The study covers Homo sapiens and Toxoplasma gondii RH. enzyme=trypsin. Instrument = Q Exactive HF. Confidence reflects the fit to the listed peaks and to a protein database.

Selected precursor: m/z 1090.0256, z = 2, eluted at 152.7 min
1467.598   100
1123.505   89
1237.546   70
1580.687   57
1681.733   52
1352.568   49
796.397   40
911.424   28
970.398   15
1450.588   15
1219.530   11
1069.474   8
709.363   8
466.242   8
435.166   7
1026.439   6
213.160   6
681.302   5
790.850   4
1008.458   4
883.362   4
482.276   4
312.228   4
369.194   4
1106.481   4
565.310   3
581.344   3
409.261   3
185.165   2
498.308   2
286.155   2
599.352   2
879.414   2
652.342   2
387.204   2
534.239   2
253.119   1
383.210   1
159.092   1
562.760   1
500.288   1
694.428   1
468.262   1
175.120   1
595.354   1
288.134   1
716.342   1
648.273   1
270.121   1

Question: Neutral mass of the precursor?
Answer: With 1.00728 as the proton mass, (m/z − 1.00728) × 2 = 2178.037 Da.

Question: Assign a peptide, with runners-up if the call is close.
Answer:
1. VIVWTLN[Deamidated]DNPDDSGSVGYAR 99%

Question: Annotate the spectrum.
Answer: 1467.598 -> y14 | 1123.505 -> y11 | 1237.546 -> y12 | 1580.687 -> y15 | 1681.733 -> y16 | 1352.568 -> y13 | 796.397 -> y8 | 911.424 -> y9 | 1219.530 -> y12-18 | 709.363 -> y7 | 466.242 -> y4 | 213.160 -> b2 | 790.850 -> y15^2 | 312.228 -> b3 | 369.194 -> internal VWT-18 | 1106.481 -> y11-17 | 565.310 -> y5 | 581.344 -> b5-18 | 185.165 -> a2 | 498.308 -> b4 | 286.155 -> internal VW | 599.352 -> b5 | 652.342 -> y6 | 387.204 -> internal VWT | 159.092 -> W immonium | 500.288 -> internal IVWT | 694.428 -> b6-18 | 175.120 -> y1 | 288.134 -> internal WT

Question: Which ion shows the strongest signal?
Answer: It is y14 at m/z 1467.598: the last 14 residues (NDNPDDSGSVGYAR), charge 1+.

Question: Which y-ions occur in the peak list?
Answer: y1, y4, y5, y6, y7, y8, y9, y11, y12, y13, y14, y15 and y16.

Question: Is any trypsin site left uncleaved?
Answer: Missed cleavages: none.

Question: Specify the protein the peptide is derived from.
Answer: Guanine nucleotide-binding protein (BN1205_037410, A0A0F7VB49, Toxoplasma gondii), residues 42 to 61.